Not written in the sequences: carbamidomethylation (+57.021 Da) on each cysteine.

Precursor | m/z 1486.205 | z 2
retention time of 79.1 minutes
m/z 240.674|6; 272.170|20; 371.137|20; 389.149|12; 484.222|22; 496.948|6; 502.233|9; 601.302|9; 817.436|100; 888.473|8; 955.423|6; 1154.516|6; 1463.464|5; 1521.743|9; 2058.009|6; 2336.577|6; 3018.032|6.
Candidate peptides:
* [+42.0106]-MQSLVQWGLDSYDYLQNAPPGFFPR [40%]
Precursor neutral mass: 2970.395 Da
Fragment annotation: 272.170 = y2 | 371.137 = b3-18 | 389.149 = b3 | 484.222 = b4-18 | 502.233 = b4 | 601.302 = b5 | 817.436 = y7 | 888.473 = y8 | 1521.743 = y13

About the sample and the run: The sample under study is from Homo sapiens. Experimental condition: run type: fraction series; material: kidney cortex biopsy, pooled; fraction: gel slice 22. Protein digestion was performed with trypsin. The data come from Q Exactive HF.